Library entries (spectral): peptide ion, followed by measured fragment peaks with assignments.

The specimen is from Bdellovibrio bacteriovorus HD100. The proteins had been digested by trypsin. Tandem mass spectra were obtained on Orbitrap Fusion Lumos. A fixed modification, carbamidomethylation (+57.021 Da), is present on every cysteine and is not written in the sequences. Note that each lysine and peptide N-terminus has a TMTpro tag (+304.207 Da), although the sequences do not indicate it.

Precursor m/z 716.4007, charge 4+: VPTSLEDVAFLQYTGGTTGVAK
522.356; 100 [y2]
451.319; 56 [y1]
404.282; 54 [b1]
1004.539; 35
689.414; 31 [b4]
1046.567; 30 [b7]
678.446; 20 [y4]
703.412; 20
738.430; 19
671.404; 18 [b4-H2O]
643.292; 17 [int(PTSLED)]
604.344; 16
136.075; 15 [immonium Y]
392.747; 14
573.321; 14
523.787; 14
608.839; 13
602.382; 13 [b3]
436.255; 12
466.274; 12
869.470; 12
1167.601; 11
401.753; 11
802.497; 11 [b5]
302.134; 10
621.424; 9 [y3]
336.205; 9
395.726; 9
779.492; 9 [y5]
386.720; 9
651.398; 9
521.353; 8
1216.672; 8 [b9]
772.433; 7
790.444; 7
226.821; 7
502.774; 6
994.582; 6 [y8]
931.541; 6 [b6]
327.200; 6
358.161; 6 [int(LED)]
1145.634; 6 [b8]
514.781; 5
1095.631; 5 [y9]
242.149; 5 [int(LQ)]
1003.536; 5
352.210; 5
450.317; 5
445.193; 4 [int(SLED)]
305.214; 4 [whole tag]
376.287; 4 [a1]
473.304; 4
702.409; 4
230.170; 4
737.427; 4
1280.685; 3
889.515; 3
286.139; 3 [int(PTS)]
245.076; 3 [int(ED)]
219.112; 3 [int(AF)]
880.542; 3 [y6]
1363.744; 3 [b10]
299.134; 3
937.561; 3 [y7]
Confidence: 0.99